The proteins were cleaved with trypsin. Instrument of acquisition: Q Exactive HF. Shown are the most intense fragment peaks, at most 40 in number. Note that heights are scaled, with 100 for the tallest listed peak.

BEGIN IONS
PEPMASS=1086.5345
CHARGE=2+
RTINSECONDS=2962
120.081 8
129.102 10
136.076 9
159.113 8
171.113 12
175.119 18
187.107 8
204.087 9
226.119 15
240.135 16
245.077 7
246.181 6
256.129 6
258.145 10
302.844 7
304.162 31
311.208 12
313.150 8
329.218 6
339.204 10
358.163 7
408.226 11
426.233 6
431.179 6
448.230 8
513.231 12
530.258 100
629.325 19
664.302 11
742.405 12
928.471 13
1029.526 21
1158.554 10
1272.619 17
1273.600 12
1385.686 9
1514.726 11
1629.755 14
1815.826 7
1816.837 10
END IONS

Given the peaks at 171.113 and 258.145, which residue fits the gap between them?
Observed difference: 87.032. Matching residue: serine (S). Residue mass: 87.032.

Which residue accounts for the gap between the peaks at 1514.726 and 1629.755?
Gap: 115.029 | Match: aspartate (D) | Residue mass: 115.027

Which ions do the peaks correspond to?
175.119 y1, 304.162 y2, 530.258 y4, 629.325 y5, 742.405 y6, 928.471 y8, 1029.526 y9, 1158.554 y10, 1272.619 y11, 1385.686 y12, 1514.726 y13, 1629.755 y14, 171.113 b2, 258.145 b3, 513.231 y4-NH3, 240.135 b3-H2O, 339.204 b4-H2O, 426.233 b5-H2O, 159.113 int SV-CO, 187.107 int SV, 245.077 int DE, 358.163 int DEL, 431.179 int SVDE

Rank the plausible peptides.
- IGSVSVDELNETGEIVPEER	0.99

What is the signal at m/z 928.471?
Ion y8 is the peak at m/z 928.471: the last 8 residues (GEIVPEER), charge 1+.

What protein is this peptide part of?
Glucosidase 2 subunit beta (IFM60648_03241, A0ABQ1A0L2, Aspergillus lentulus), residues 479 to 498; the same sequence is also encoded elsewhere (other genes: 1).